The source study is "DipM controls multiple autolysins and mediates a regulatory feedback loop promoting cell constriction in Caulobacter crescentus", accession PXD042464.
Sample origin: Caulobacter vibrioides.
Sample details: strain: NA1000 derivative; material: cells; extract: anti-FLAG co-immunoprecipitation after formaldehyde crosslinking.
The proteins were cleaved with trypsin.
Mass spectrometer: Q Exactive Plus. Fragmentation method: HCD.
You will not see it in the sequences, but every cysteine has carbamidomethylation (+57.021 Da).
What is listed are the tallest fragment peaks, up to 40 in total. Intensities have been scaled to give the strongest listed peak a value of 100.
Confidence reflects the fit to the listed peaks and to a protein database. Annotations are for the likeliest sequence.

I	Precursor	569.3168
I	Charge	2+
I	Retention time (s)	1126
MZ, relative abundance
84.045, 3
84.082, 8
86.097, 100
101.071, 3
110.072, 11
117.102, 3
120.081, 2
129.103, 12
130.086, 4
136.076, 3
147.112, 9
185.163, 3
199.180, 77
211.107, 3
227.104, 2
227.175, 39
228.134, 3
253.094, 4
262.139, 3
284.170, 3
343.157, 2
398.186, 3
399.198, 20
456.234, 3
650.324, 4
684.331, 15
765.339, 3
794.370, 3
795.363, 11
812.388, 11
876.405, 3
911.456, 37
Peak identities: y1 +K (147.112); y2 +D (262.139); y3 +H (399.198); y6 +DGI (684.331); y7 +Q (812.388); y8 +V (911.456); y8++ (456.234); b2 +LI (227.175); y1-H2O (129.103); y1-NH3 (130.086); y7-NH3 (795.363); y7-NH3++ (398.186); a2 (199.180); internal VQ (228.134); internal HD (253.094); imm. Q-NH3 (84.045); imm. K-NH3 (84.082); imm. L/I (86.097); imm. Q (101.071); imm. H (110.072)
Leading candidate: LIVQDGIHDK
Match confidence: 99%
Modified residues: none
Formula: C50H84N14O16
Calculated monoisotopic mass: 1136.6190 Da
Mass error: +0.1 ppm
Source protein: Alpha-ketoglutaric semialdehyde dehydrogenase xylA (xylA, A0A0H3C801)
Location: 287-296
Stretches of unproven order: D5-I7